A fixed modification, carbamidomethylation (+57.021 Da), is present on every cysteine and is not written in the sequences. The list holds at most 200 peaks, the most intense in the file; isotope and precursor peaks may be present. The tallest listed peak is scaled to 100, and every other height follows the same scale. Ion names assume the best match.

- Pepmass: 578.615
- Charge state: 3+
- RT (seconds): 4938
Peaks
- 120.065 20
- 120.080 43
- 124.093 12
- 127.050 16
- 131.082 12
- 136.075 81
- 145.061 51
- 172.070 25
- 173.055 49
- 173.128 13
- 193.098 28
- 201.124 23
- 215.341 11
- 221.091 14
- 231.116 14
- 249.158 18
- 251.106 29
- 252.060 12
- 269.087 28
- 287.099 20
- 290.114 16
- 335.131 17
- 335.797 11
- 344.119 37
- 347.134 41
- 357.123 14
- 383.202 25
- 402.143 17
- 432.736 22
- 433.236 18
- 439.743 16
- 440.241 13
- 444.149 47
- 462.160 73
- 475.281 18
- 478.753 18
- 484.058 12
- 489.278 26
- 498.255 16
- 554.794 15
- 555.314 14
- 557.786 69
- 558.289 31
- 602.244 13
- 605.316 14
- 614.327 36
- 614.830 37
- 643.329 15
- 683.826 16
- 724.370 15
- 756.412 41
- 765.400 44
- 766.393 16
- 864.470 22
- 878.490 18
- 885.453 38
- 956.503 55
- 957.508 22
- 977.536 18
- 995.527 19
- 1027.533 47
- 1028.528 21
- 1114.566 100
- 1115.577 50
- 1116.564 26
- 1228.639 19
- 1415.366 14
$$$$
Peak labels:
| m/z | ion |
|---|---|
| 120.065 | y1 |
| 251.106 | y2 |
| 643.329 | y5 |
| 756.412 | y6 |
| 885.453 | y7 |
| 956.503 | y8 |
| 478.753 | y8++ |
| 1027.533 | y9 |
| 1114.566 | y10 |
| 557.786 | y10++ |
| 614.327 | y11++ |
| 724.370 | y13++ |
| 173.055 | b2 |
| 287.099 | b3 |
| 344.119 | b4 |
| 605.316 | y11-H2O++ |
| 269.087 | b3-H2O |
| 683.826 | b13-H2O++ |
| 145.061 | a2 |
| 172.070 | internal GN |
| 173.128 | internal IS-CO |
| 193.098 | internal GY-CO |
| 201.124 | internal IS |
| 221.091 | internal GY |
| 231.116 | internal VM |
| 335.131 | internal NGY |
| 136.075 | Y immonium |
| 558.289 | y10++ isotope |
| 614.830 | y11++ isotope |
| 957.508 | y8 isotope |
| 1028.528 | y9 isotope |
| 1115.577 | y10 isotope |
Peptide: DGNGYISAAELRHVMT
How sure: 99%
Alternative assignments: n/a
Chemical formula: C73H116N22O25S | Monoisotopic mass: 1732.8203 Da | Share of listed intensity explained: 59% | Precursor neutral mass: 1732.823 Da | Order not shown by the fragments: D1-G2, R12-V14

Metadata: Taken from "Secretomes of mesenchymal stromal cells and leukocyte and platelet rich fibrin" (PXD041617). The origin of the sample is Homo sapiens. Experimental condition: material: L-PRF conditioned medium; extract: conditioned medium, 3 kDa ultrafiltration. Proteolysis was carried out with trypsin. Tandem mass spectra were obtained on LTQ Orbitrap Elite by means of HCD fragmentation.